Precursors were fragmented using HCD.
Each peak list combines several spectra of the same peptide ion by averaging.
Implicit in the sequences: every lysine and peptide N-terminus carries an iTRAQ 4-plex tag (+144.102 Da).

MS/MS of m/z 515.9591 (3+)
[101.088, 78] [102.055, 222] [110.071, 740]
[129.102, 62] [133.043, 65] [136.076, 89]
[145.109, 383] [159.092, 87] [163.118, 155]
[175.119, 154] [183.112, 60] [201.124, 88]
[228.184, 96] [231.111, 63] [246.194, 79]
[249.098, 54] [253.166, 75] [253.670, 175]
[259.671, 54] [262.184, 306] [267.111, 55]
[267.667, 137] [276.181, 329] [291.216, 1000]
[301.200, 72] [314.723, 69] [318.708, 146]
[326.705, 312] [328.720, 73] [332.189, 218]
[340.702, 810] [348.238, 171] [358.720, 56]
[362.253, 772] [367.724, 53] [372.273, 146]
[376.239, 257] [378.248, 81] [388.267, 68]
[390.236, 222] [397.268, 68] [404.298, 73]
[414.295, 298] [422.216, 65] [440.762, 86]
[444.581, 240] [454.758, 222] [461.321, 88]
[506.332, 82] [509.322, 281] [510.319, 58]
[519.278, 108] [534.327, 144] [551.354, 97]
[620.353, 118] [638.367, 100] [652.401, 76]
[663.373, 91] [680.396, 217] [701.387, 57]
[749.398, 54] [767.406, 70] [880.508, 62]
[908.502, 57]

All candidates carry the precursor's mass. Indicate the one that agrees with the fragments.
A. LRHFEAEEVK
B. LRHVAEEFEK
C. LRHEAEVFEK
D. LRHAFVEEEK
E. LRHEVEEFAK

E: LRHEVEEFAK.

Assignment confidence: high
Peak identities: y1+ (291.22); y2+ (362.25); y3+ (509.32); y4+ (638.37); y5+ (767.41); b2+ (414.30); b3+ (551.35); b3++ (276.18); b4+ (680.40); b4++ (340.70); b5++ (390.24); b6+ (908.50); b6++ (454.76); b7++ (519.28); y4-H2O+ (620.35); y5-H2O+ (749.40); b2-NH3+ (397.27); b3-NH3+ (534.33); b3-NH3++ (267.67); b4-NH3+ (663.37); b4-NH3++ (332.19); a4+ (652.40); a6+ (880.51); internal-HE-H2O (249.10); internal-HE (267.11); imm E (102.06); imm H (110.07); whole tag (145.11); y3+ M+1 (510.32)